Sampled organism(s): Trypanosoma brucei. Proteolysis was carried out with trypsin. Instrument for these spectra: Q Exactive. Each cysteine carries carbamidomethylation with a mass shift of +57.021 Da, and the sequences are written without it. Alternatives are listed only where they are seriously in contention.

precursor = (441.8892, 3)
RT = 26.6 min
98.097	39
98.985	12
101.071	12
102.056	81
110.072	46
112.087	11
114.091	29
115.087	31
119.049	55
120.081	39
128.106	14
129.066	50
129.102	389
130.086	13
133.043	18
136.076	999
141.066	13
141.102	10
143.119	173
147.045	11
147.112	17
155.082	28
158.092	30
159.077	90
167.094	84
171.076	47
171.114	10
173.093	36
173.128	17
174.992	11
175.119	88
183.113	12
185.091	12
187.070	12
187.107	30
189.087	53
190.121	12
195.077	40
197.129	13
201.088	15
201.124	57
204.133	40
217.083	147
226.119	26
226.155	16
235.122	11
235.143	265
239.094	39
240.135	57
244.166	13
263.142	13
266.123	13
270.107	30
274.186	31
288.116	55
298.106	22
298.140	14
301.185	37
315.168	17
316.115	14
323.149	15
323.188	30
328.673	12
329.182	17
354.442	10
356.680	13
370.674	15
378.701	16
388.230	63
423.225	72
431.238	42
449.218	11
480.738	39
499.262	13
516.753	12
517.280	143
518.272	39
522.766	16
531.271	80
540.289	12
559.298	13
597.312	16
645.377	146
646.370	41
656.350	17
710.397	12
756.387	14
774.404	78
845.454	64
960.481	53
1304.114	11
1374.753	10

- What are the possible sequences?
  YVTDAEKENVR
P(correct): 99%

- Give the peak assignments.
  102.056: E immonium, 112.087: R-NH3 immonium, 136.076: Y immonium, 158.092: y1-NH3, 159.077: internal-DA-CO, 173.093: internal-AE-CO, 173.128: internal-VT-CO, 175.119: y1, 183.113: internal-VT-H2O, 187.070: internal-DA, 189.087: internal-TD-CO, 201.088: internal-AE, 201.124: internal-VT, 217.083: internal-TD, 235.143: a2, 263.142: b2, 274.186: y2, 298.106: internal-DAE-H2O, 316.115: internal-DAE, 323.188: y5++, 329.182: internal-AEK, 378.701: y6-H2O++, 388.230: y3, 423.225: y7++, 480.738: y8++, 499.262: y4-H2O, 517.280: y4, 531.271: y9++, 645.377: y5, 756.387: y6-H2O, 774.404: y6, 845.454: y7, 960.481: y8